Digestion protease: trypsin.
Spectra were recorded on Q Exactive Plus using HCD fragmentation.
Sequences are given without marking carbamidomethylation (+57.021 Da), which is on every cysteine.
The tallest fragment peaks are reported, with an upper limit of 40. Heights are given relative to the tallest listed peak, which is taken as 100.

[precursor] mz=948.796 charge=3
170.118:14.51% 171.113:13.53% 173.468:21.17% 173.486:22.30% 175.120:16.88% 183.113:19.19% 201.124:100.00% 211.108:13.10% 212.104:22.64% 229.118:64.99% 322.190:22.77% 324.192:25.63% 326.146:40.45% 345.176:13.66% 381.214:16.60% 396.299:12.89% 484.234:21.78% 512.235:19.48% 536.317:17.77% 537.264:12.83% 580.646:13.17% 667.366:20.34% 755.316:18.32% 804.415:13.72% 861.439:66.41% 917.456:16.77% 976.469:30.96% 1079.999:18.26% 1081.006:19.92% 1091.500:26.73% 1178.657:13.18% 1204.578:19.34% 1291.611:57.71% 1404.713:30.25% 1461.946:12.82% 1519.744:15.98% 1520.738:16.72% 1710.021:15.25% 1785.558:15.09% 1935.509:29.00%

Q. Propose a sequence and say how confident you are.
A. EVLGSSLPNNWQDISLDDGHMK(hib)FR (0.90)

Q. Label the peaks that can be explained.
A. 175.120 (y1); 322.190 (y2); 536.317 (y3); 667.366 (y4); 804.415 (y5); 861.439 (y6); 976.469 (y7); 1091.500 (y8); 1204.578 (y9); 1291.611 (y10); 1404.713 (y11); 1519.744 (y12); 1079.999 (y17++); 229.118 (b2); 211.108 (b2-H2O); 324.192 (b3-H2O); 381.214 (b4-H2O); 1081.006 (b20-NH3++); 201.124 (a2); 171.113 (int(LG)); 212.104 (int(PN)); 326.146 (int(PNN)); 345.176 (int(LGSS)); 755.316 (int(PNNWQD)); 1520.738 (y12 13C)

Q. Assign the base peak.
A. m/z 201.124 is identified as a2, representing the first 2 residues (EV), charge 1+, minus CO.

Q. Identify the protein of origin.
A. Large ribosomal subunit protein mL50 (Mrpl50, Q8VDT9), residues 77 to 100.

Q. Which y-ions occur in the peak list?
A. y1, y2, y3, y4, y5, y6, y7, y8, y9, y10, y11, y12 and y17.

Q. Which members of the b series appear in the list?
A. b2.